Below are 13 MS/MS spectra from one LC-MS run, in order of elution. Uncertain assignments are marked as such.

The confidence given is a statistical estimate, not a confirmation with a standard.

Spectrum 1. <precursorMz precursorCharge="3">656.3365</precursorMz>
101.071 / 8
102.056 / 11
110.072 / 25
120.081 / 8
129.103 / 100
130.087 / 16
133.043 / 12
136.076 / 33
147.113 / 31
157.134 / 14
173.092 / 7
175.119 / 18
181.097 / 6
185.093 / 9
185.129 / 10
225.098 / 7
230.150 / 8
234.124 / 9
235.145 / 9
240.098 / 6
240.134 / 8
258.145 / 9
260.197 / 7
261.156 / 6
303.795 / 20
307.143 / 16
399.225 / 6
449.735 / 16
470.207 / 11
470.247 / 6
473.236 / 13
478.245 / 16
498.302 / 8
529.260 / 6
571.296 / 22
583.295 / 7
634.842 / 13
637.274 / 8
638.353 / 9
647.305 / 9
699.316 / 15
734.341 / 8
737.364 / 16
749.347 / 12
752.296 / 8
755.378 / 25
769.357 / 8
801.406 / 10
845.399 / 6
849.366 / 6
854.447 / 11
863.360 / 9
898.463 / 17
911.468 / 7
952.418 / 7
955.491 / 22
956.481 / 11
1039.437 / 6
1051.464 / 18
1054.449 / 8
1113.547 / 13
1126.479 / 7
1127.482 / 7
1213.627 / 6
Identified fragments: 101.071 Q immonium, 110.072 H immonium, 129.103 y1-18, 130.087 y1-17, 147.113 y1, 240.134 VGT-18 internal, 258.145 VGT internal, 260.197 y2, 449.735 y8^2, 470.247 b4, 478.245 y9^2, 498.302 y4, 571.296 b5, 737.364 b7-18, 755.378 b7, 801.406 y7, 845.399 b17-18^2, 854.447 b8, 898.463 y8, 911.468 b9, 955.491 y9, 1113.547 y11
Interpretation: RQGQTPSVGTGPSTDHTLK (confident, 99%)
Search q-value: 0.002
Protein match: MAM and LDL-receptor class A domain-containing protein 2-like (LOC116297172, A0A6P8I808)
Order not shown by the fragments: R1-Q4, P6-S7, S13-D15, H16-T17

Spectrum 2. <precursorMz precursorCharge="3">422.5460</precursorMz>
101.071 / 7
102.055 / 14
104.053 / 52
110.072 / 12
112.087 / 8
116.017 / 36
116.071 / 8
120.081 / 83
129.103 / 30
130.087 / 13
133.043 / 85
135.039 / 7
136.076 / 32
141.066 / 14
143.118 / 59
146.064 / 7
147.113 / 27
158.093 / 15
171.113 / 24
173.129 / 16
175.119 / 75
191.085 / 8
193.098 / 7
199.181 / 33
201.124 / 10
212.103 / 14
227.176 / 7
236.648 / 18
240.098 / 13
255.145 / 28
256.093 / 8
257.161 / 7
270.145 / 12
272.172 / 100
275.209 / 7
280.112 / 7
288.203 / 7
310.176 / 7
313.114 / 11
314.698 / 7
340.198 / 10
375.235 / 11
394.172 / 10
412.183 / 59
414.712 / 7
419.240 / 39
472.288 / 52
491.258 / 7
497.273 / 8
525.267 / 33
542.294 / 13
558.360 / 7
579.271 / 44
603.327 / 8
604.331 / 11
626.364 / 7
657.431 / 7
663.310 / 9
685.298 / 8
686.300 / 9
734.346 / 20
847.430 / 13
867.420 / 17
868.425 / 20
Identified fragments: 102.055 E immonium, 104.053 M immonium, 110.072 H immonium, 129.103 y1-18, 130.087 y1-17, 136.076 Y immonium, 147.113 y1, 191.085 a2, 310.176 y2, 663.310 y5, 734.346 y6, 847.430 y7
Interpretation: MSSLIASHEYK (fairly confident, 85%)
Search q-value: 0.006
Protein match: Dipeptidyl peptidase 3 (LOC116306260, A0A6P8IXL7)
Order not shown by the fragments: M1-L4, S7-E9

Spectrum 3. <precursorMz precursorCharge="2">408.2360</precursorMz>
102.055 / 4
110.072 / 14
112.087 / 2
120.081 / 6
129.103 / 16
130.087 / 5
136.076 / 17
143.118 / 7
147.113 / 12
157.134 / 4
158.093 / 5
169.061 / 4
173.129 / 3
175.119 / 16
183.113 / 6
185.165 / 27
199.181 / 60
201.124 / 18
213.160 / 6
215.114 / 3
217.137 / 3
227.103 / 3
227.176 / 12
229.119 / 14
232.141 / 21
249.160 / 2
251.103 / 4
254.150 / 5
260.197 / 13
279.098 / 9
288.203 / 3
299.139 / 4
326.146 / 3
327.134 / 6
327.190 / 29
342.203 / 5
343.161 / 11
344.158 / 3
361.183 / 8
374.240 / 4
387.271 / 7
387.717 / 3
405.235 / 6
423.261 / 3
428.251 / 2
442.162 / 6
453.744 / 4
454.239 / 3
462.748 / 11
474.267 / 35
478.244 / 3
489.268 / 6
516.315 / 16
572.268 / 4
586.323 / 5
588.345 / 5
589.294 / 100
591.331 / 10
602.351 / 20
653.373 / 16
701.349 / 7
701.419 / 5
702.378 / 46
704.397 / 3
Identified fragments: 102.055 E immonium, 112.087 R-17 immonium, 158.093 y1-17, 175.119 y1, 199.181 a2, 201.124 LD-28 internal, 215.114 y2-17, 227.176 b2, 229.119 LD internal, 232.141 y2, 342.203 b3, 344.158 y3-17, 361.183 y3, 474.267 y4, 572.268 y5-17, 589.294 y5, 702.378 y6
Interpretation: ILDLEGR (fairly confident, 95%)
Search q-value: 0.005
Protein match: Nesprin-1-like (LOC116308019, A0A6P8J3K3)
Order not shown by the fragments: none

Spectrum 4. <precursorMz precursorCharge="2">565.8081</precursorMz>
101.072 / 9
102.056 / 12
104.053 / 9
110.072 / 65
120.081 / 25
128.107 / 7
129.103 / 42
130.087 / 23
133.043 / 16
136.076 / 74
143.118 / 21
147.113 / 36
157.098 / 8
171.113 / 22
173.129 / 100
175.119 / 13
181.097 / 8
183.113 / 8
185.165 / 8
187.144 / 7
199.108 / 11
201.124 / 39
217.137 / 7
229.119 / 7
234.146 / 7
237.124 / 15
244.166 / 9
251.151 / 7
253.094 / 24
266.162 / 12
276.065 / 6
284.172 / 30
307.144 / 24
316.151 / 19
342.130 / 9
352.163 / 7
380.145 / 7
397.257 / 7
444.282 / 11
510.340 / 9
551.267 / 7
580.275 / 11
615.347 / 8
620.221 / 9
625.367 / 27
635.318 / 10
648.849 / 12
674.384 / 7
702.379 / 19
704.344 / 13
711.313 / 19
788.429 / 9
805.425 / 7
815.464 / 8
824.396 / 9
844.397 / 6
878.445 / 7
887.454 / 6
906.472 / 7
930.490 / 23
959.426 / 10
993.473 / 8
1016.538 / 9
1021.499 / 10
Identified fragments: 129.103 y1-18, 130.087 y1-17, 147.113 y1, 173.129 a2, 183.113 b2-18, 201.124 b2, 234.146 y2, 316.151 b3, 444.282 y4, 615.347 y6, 702.379 y7, 815.464 y8, 930.490 y9
Interpretation: SLDLSGNPISK (confident, 98%)
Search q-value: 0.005
Protein match: Protein scribble homolog (LOC116293185, A0A6P8HJ82)
Order not shown by the fragments: S1-L2, G6-N7, P8-I9

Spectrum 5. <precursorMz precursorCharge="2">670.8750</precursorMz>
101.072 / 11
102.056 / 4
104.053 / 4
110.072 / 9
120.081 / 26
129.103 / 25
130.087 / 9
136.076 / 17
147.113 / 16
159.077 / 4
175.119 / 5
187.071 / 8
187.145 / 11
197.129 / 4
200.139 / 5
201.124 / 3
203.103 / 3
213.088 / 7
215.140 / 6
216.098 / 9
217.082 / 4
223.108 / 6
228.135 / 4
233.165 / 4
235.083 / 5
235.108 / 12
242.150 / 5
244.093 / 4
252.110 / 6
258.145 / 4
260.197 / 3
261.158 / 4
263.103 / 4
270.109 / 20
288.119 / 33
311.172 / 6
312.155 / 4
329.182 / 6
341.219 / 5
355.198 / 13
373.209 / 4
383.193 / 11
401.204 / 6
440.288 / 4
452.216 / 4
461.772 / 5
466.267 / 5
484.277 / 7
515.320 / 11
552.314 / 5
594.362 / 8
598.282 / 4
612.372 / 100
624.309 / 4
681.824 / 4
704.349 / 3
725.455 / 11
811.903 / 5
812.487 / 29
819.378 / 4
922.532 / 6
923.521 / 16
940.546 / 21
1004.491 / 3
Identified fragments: -
Interpretation: no peptide assigned

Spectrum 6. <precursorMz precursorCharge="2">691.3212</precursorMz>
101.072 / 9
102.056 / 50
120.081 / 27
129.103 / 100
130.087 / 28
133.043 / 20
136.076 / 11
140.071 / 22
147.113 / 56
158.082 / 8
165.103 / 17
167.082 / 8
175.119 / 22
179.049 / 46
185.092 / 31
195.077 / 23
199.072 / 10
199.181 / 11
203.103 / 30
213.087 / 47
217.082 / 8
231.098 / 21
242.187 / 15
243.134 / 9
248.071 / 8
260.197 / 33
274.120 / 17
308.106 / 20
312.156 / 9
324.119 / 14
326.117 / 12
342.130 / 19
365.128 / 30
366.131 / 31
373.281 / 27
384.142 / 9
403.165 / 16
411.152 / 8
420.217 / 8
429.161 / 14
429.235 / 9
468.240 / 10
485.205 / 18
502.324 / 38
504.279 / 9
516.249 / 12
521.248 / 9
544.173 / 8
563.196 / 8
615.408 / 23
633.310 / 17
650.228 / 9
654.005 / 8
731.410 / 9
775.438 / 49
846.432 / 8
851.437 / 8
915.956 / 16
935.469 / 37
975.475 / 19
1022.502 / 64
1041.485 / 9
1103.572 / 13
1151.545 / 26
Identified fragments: -
Interpretation: unassigned

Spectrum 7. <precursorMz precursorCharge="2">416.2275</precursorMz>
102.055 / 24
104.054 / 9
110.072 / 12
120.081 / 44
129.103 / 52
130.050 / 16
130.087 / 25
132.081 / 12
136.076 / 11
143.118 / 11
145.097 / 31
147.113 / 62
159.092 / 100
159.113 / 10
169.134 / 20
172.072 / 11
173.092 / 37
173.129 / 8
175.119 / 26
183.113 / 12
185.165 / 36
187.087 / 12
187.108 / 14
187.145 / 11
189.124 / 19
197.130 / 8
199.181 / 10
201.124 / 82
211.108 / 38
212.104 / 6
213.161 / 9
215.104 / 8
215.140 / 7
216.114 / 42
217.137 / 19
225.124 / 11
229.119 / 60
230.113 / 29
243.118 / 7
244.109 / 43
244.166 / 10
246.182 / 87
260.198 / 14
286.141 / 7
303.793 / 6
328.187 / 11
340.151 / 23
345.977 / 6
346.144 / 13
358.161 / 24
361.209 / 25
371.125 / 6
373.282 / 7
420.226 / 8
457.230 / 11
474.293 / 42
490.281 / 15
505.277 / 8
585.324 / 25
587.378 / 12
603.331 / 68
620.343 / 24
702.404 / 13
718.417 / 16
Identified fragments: 102.055 a1, 129.103 y1-18, 130.050 b1, 130.087 y1-17, 147.113 y1, 187.108 DV-28 internal, 201.124 a2, 211.108 b2-18, 215.104 DV internal, 229.119 b2, 246.182 y2, 328.187 IDV internal, 340.151 b3-18, 358.161 b3, 361.209 y3, 457.230 VEID internal, 474.293 y4, 585.324 y5-18, 603.331 y5, 702.404 y6
Interpretation: (ac)-SVEIDVK (fairly confident, 95%)
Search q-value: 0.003
Order not shown by the fragments: none

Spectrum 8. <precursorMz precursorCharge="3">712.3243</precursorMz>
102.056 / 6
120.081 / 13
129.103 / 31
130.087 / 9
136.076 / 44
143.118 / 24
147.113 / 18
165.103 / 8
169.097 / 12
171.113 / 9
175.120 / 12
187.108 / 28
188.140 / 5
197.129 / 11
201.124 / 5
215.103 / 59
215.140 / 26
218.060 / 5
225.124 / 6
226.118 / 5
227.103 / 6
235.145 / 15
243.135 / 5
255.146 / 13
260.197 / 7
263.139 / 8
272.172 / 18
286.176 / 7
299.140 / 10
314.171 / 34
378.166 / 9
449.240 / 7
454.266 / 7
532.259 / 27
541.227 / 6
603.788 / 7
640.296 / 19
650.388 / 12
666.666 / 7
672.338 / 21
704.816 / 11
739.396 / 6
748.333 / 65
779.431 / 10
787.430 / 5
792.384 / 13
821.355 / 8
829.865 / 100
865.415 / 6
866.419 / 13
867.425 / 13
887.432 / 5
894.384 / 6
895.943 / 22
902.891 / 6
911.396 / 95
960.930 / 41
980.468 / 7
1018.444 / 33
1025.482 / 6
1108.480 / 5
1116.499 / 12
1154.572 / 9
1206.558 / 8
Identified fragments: -
Interpretation: unknown

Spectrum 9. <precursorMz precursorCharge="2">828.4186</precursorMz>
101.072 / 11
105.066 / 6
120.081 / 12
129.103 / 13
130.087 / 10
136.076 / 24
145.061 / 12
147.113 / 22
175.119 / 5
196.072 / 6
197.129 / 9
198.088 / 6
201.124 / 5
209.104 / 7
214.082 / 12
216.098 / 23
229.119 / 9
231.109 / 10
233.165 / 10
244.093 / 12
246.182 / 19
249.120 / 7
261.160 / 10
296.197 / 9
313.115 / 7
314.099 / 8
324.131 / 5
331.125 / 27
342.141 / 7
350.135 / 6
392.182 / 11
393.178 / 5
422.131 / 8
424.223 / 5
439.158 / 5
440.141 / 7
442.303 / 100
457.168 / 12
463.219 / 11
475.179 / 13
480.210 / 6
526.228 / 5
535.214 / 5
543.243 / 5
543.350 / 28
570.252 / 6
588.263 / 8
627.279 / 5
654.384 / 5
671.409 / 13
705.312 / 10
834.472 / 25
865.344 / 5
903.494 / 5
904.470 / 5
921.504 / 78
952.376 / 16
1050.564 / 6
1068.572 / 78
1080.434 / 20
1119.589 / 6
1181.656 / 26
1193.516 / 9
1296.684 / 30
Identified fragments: -
Interpretation: unassigned
Part of the spectrum fits: LDYAIQSC(cam)PWSC(cam)R, 2+, precursor 828.37. Ions: 175.119 y1, 229.119 b2, 392.182 b3, 463.219 b4, 705.312 y5, 865.344 y6, 952.376 y7, 1080.434 y8, 1193.516 y9

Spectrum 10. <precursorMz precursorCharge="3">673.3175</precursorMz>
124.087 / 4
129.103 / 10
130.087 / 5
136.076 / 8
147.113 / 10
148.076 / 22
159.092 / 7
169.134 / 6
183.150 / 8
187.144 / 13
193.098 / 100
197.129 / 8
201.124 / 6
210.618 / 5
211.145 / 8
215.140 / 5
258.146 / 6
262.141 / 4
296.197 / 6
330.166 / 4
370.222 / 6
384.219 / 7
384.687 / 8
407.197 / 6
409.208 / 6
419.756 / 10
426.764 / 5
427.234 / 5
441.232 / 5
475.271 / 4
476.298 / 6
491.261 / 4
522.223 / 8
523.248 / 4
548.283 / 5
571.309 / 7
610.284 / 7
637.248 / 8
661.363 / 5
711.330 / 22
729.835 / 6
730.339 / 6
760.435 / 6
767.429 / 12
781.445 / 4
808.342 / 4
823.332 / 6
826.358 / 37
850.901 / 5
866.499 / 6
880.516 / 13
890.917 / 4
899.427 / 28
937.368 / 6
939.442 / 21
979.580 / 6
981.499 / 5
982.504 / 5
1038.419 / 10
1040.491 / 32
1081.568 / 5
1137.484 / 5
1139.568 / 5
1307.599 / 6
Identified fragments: -
Interpretation: unidentified

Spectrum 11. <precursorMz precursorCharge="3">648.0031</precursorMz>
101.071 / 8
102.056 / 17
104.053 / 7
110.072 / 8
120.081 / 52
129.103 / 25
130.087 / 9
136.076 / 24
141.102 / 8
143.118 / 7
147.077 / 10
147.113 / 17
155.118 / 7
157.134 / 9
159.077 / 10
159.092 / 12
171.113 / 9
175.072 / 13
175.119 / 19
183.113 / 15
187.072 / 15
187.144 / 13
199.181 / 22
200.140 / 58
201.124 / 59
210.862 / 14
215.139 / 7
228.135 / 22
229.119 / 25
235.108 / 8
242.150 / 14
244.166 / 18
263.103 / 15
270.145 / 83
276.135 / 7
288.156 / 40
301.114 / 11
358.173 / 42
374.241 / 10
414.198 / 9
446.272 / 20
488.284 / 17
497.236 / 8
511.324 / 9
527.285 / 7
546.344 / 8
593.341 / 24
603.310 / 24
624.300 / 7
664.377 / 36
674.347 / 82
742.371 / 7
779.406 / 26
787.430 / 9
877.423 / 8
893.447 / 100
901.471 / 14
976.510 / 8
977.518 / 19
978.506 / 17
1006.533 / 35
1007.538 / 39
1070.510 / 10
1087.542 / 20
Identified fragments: -
Interpretation: not identified

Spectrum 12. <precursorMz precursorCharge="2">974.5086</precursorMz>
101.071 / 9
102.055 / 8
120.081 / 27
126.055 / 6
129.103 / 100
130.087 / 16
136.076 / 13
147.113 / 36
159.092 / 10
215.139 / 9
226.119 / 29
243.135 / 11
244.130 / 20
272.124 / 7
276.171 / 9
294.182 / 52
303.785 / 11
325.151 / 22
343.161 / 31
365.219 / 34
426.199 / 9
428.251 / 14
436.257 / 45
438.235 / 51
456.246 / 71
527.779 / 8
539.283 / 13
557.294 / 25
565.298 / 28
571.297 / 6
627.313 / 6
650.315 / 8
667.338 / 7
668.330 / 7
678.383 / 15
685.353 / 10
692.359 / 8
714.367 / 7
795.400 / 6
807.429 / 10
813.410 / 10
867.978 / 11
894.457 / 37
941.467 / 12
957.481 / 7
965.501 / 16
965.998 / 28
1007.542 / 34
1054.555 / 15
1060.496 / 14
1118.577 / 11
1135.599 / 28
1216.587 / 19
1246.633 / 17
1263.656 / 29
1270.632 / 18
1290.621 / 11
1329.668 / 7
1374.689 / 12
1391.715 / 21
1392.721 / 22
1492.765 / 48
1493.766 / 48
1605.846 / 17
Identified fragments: -
Interpretation: not identified

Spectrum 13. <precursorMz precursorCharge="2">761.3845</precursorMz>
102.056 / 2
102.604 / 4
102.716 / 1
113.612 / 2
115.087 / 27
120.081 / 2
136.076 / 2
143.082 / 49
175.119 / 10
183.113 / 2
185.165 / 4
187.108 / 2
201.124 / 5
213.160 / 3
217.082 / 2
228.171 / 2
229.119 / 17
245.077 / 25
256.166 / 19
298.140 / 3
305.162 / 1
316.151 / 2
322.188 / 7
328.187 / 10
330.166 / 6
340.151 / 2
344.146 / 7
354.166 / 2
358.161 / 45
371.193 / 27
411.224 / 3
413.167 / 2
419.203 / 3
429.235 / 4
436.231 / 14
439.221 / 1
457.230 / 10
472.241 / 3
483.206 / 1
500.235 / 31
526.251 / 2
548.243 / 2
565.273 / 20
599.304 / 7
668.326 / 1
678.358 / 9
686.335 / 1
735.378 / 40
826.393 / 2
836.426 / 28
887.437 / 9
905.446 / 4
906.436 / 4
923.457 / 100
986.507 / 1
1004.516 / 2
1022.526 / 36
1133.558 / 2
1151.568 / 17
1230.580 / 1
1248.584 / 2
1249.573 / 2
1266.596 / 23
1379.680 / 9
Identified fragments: 102.056 E immonium, 136.076 Y immonium, 175.119 y1, 330.166 EVT internal, 371.193 b4, 472.241 a5, 500.235 b5, 599.304 b6, 905.446 y8-18, 906.436 y8-17, 923.457 y8, 1004.516 y9-18, 1022.526 y9, 1133.558 y10-18, 1151.568 y10
Interpretation: VAEAEVTAYNTTPR (doubtful, 30%)

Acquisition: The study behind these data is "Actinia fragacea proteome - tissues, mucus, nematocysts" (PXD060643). Sample species: Actinia fragacea. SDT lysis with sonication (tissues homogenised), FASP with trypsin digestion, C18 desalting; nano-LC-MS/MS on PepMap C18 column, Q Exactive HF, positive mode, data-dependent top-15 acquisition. Sample conditions: extract: SDT buffer protein extract, trypsin digest. The protease used was trypsin. Tandem mass spectra were obtained on Q Exactive HF by means of HCD fragmentation.